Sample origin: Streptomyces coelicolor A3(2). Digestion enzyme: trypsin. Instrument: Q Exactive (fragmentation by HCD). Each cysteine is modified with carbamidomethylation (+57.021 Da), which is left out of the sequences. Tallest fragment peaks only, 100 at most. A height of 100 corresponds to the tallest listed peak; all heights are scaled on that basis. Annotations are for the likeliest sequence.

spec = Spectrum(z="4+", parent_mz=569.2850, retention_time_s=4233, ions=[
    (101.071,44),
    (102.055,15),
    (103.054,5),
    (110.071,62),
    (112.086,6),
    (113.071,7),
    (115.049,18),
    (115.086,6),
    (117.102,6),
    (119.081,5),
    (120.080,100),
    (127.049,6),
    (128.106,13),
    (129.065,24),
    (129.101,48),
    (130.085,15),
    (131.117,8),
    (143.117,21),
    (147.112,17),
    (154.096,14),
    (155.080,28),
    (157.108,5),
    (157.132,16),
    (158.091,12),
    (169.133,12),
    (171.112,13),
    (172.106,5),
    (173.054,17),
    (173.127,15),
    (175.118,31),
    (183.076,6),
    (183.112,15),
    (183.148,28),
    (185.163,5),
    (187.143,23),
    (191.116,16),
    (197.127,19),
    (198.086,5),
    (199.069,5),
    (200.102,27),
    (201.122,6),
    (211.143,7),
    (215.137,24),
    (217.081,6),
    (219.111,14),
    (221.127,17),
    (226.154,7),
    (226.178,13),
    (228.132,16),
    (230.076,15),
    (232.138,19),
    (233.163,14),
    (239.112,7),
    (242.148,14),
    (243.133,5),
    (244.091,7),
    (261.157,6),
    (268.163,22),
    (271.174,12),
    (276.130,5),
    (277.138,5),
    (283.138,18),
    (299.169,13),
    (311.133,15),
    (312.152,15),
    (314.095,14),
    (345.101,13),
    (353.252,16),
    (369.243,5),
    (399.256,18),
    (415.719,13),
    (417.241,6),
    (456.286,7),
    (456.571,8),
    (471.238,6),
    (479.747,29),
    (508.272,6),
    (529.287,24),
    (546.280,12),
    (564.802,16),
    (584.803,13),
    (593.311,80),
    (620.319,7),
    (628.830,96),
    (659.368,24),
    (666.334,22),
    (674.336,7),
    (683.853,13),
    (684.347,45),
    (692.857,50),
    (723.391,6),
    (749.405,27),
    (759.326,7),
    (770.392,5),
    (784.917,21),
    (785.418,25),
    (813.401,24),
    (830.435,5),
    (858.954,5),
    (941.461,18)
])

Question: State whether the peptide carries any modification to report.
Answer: No, none to report.

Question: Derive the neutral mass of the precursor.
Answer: First m/z − 1.00728, then × 4: 2273.111 Da.

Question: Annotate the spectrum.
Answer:
y1 +R	175.118
y2 +G	232.138
y3+++ +R	130.085
y7	830.435
y7++	415.719
y8++ +Q	479.747
y9++ +V	529.287
y10++ +A	564.802
y11++ +G	593.311
y12++ +A	628.830
y13++ +Q	692.857
y14++ +L	749.405
y15++ +A	784.917
b2 +GG	115.049
b3 +D	230.076
b4 +D	345.101
y1-H2O	157.108
y1-NH3	158.091
y4-NH3	508.272
y6-NH3	666.334
y7-NH3	813.401
y8-NH3	941.461
y8-NH3++	471.238
y11-NH3++	584.803
y12-NH3++	620.319
y13-H2O++	683.853
y13-NH3++	684.347
b8-H2O	759.326
int(AG)	129.065
int(AV-CO)	143.117
int(AV)	171.112
int(QA-CO)	172.106
int(GD)	173.054
int(TL-CO)	187.143
int(FA-CO)	191.116
int(TL-H2O)	197.127
int(DT-H2O)	199.069
int(QA)	200.102
int(TL)	215.137
int(DT)	217.081
int(FA)	219.111
int(VQ)	228.132
int(LF-CO)	233.163
int(TH)	239.112
int(LQ)	242.148
int(LF)	261.157
int(QF)	276.130
int(AVQ)	299.169
imm(Q)	101.071
imm(H)	110.071
imm(R-NH3)	112.086
imm(F)	120.080
y15++ isotope	785.418

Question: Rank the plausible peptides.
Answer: GGDDTLFALQAGAVQFGTHRGR
Est. probability: 99%

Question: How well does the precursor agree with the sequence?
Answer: The calculated m/z is 569.2898, so the error is -8.4 ppm.

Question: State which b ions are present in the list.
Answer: b2, b3 and b4.